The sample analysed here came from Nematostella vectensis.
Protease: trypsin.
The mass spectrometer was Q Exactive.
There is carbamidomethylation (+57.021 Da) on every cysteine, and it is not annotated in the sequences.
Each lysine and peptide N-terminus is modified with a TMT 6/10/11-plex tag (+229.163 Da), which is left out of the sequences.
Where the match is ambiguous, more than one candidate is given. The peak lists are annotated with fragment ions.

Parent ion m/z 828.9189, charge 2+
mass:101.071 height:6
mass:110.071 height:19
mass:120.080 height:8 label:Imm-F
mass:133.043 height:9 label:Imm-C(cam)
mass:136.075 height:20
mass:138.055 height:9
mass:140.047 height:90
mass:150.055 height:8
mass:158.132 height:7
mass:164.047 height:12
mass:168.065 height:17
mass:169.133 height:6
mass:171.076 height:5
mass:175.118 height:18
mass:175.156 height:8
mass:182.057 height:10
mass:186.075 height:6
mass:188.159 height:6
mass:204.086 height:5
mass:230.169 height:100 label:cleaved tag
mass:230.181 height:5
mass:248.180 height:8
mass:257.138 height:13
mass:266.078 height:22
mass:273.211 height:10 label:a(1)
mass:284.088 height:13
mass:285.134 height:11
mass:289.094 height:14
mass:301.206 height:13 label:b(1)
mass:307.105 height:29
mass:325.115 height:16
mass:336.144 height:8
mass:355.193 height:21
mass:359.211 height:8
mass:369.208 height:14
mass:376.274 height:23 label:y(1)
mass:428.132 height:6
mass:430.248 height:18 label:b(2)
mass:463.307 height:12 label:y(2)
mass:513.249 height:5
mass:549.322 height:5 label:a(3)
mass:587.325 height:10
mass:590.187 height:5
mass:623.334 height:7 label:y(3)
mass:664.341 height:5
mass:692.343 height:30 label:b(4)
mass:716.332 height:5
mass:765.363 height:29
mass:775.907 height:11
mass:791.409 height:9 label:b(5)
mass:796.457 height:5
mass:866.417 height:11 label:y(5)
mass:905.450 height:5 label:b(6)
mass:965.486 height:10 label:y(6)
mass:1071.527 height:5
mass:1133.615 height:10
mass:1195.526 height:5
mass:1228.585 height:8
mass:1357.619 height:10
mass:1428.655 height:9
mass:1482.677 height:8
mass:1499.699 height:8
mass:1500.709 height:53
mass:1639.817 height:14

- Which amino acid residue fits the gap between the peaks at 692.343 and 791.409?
  Observed 99.066, residue mass 99.068, matched to valine (V).

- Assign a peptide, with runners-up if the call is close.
  AEFDVNECSK, probability 99%

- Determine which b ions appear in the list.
  b1, b2, b4, b5 and b6.

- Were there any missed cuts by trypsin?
  Zero missed sites.